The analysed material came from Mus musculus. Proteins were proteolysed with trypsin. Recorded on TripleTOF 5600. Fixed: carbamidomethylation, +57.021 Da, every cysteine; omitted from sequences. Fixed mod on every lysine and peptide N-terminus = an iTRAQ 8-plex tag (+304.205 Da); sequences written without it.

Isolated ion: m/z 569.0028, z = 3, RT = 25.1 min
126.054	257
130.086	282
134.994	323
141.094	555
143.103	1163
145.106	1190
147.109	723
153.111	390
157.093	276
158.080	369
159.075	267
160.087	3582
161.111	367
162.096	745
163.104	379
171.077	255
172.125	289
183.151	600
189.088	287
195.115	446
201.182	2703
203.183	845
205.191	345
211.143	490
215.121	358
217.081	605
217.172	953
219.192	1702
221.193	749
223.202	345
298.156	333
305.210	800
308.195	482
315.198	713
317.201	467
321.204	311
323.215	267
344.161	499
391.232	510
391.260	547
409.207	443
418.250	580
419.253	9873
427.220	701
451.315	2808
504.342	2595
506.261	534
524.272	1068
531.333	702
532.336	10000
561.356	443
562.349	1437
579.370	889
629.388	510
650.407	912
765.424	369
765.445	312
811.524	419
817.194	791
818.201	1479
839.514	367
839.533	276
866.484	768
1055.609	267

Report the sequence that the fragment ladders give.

Given a precursor m/z of 569.0028 and a charge of 3+, the neutral mass equals 1703.987 Da.

y ladder (C-terminus first), start = water + proton (19.018):
y1 451.315: +432.297 = K(+304.21)
y2 579.370: +128.055 = Q
y3 650.407: +71.037 = A
y4 765.445: +115.038 = D
y5 866.484: +101.039 = T
From the last y ion up to MH+: 838.51 = an unread stretch

b series, read from the N-terminus, starting from a proton (1.007):
b1 419.253: +418.246 = N with the terminal +304.21
b2 532.336: +113.083 = L/I
b3 629.388: +97.052 = P
b5 839.533: +210.145 = a gap that fits L/I + P (order open)
b7 1055.609: +216.076 = a gap that fits D + T, or E + S (order open)
Subtracting water and the last b ion from MH+: 631.37 = an unread stretch

That gives NLP<210.145>TDAQK; these steps do not settle the rest. L = Leu or Ile.

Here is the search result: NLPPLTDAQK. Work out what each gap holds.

PL weighs 210.137, for the gap of 210.145.
Its calculated mass is 1704.003 Da, and the precursor gives 1703.987.

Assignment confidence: 0.99
Peak identities:
y1: 451.315
y2: 579.370
y3: 650.407
y4: 765.445
y5: 866.484
b1: 419.253
b2: 532.336
b3: 629.388
b5: 839.533
b7: 1055.609
y2-17: 562.349
y3-17^2+: 317.201
a1: 391.260
a2: 504.342
a5: 811.524
int(LP): 211.143
int(TD): 217.081
int(LPP): 308.195
cleaved tag: 305.210